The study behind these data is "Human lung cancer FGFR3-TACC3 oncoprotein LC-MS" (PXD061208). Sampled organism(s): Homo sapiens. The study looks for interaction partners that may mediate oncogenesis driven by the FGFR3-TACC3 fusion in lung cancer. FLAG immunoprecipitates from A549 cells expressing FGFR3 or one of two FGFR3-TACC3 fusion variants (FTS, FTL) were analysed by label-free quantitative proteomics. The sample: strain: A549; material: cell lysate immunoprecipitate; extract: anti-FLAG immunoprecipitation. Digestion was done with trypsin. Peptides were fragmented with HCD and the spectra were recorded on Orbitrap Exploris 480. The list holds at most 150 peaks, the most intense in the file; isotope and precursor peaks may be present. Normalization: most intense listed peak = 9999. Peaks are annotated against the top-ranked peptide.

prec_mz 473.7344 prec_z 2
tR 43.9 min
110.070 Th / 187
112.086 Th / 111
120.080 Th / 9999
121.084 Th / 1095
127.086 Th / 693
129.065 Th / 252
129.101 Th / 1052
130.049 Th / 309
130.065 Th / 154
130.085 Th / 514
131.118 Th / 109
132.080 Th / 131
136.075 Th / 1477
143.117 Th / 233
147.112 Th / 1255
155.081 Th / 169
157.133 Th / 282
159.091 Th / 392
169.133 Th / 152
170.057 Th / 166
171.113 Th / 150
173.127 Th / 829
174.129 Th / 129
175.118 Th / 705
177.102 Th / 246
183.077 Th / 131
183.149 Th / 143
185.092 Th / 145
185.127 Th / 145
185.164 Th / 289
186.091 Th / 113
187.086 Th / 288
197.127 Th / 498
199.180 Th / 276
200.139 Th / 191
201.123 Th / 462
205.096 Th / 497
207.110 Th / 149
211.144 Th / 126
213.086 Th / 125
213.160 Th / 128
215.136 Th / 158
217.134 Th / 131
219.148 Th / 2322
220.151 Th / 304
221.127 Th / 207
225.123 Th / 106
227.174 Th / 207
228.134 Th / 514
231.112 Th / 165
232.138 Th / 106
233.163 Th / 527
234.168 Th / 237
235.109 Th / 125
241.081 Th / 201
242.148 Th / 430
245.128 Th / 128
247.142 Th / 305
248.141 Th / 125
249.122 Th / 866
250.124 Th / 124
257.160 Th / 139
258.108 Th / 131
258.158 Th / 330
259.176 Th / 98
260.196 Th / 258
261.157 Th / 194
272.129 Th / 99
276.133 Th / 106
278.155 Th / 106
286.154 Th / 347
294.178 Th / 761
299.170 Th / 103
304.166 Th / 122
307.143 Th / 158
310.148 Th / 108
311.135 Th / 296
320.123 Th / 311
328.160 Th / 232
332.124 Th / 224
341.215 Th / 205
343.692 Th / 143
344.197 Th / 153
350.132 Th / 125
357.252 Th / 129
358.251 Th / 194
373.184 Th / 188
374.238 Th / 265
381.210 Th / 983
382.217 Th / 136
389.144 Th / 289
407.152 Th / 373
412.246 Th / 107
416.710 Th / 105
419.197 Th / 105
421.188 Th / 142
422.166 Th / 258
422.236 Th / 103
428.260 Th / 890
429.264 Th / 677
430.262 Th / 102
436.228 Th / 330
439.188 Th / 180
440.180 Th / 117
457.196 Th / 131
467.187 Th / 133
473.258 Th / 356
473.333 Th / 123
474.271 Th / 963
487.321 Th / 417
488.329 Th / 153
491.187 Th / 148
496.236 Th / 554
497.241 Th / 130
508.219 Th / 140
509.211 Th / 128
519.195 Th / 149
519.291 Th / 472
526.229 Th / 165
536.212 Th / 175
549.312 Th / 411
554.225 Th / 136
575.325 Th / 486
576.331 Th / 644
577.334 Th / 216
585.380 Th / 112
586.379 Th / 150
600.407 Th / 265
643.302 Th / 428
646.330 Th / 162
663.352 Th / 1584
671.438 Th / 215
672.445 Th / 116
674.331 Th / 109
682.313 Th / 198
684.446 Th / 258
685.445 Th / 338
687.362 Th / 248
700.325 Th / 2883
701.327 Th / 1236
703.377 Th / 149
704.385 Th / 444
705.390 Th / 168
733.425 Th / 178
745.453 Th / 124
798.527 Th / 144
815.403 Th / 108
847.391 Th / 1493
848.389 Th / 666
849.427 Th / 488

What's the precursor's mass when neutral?
By the relation M = (m/z − 1.00728) × 2, M is 945.454 Da.

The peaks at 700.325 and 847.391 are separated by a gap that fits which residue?
The observed gap, 147.066, agrees with the residue mass of phenylalanine (F), 147.068.

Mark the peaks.
| m/z | ion |
|---|---|
| 120.08 | imm(F) |
| 121.08 | imm(F) M+1 |
| 129.10 | y(1)-H2O+ |
| 130.09 | y(1)-NH3+ |
| 147.11 | y(1)+ |
| 177.10 | internal FG-CO |
| 205.10 | internal FG |
| 219.15 | a(2)+ |
| 220.15 | a(2)+ M+1 |
| 247.14 | b(2)+ |
| 286.15 | b(3)-H2O+ |
| 294.18 | y(2)+ |
| 304.17 | b(3)+ |
| 320.12 | internal GFD |
| 332.12 | internal FDS-H2O |
| 350.13 | internal FDS |
| 381.21 | y(3)+ |
| 382.22 | y(3)+ M+1 |
| 407.15 | internal GFDS |
| 467.19 | internal FGFD |
| 496.24 | y(4)+ |
| 497.24 | y(4)+ M+1 |
| 643.30 | y(5)+ |
| 682.31 | y(6)-H2O+ |
| 700.33 | y(6)+ |
| 701.33 | y(6)+ M+1 |
| 847.39 | y(7)+ |
| 848.39 | y(7)+ M+1 |

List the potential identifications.
1. VFGFDSFK (99%)